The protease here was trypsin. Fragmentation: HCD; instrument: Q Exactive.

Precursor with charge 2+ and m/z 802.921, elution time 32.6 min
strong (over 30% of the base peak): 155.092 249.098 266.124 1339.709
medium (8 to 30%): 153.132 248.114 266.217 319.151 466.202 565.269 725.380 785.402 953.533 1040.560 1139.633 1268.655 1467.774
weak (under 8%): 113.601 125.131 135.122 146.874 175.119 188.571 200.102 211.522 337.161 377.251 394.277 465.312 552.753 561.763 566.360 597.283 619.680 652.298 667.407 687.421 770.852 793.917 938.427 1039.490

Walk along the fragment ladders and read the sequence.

The precursor ion at m/z 802.921 carries charge 2+, so its neutral mass is 1603.827 Da.

Reading from the C-terminal end, the y series starts at water plus a proton (19.018):
y1 153.132: +134.114 = K(+6.02)
y2 266.217: +113.085 = L/I
y3 394.277: +128.060 = Q
y4 465.312: +71.035 = A
y5 566.360: +101.048 = T
y6 667.407: +101.047 = T
y ion 953.533: +286.126 = unidentified residues
y ion 1040.560: +87.027 = S
y ion 1139.633: +99.073 = V
y ion 1339.709: +200.076 = possibly A + E (order not shown)
y ion 1467.774: +128.065 = Q
Delta (MH+ - last y): 137.06 = H

Start at 1.007 (a proton) and follow the b series from the N-terminus:
b2 266.124: +265.117 = possibly H + Q (order not shown)
b3 337.161: +71.037 = A
b4 466.202: +129.041 = E
b5 565.269: +99.067 = V
b6 652.298: +87.029 = S
b ion 938.427: +286.129 = unidentified residues
b ion 1039.490: +101.063 = T

Reading, N- to C-terminus: HQAEVS[gap 286.129]TTAQLK[+6.0201] (unresolved stretches are given as masses). Leu and Ile weigh the same, so both are written L.

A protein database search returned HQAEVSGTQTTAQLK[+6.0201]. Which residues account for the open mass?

286.129 Da is GTQ, whose residues add up to 286.128.
The peptide's calculated mass is 1603.826 Da.

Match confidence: 0.99
What each peak is:
| m/z | ion |
|---|---|
| 135.12 | y1-H2O+ |
| 153.13 | y1+ |
| 200.10 | internal-QA |
| 248.11 | b2-H2O+ |
| 249.10 | b2-NH3+ |
| 266.12 | b2+ |
| 266.22 | y2+ |
| 319.15 | b3-H2O+ |
| 337.16 | b3+ |
| 377.25 | y3-NH3+ |
| 394.28 | y3+ |
| 465.31 | y4+ |
| 466.20 | b4+ |
| 561.76 | b11-H2O++ |
| 565.27 | b5+ |
| 566.36 | y5+ |
| 597.28 | b12-H2O++ |
| 652.30 | b6+ |
| 667.41 | y6+ |
| 725.38 | y14-H2O++ |
| 793.92 | precursor-H2O++ |
| 938.43 | b9+ |
| 953.53 | y9+ |
| 1039.49 | b10+ |
| 1040.56 | y10+ |
| 1139.63 | y11+ |
| 1268.66 | y12+ |
| 1339.71 | y13+ |
| 1467.77 | y14+ |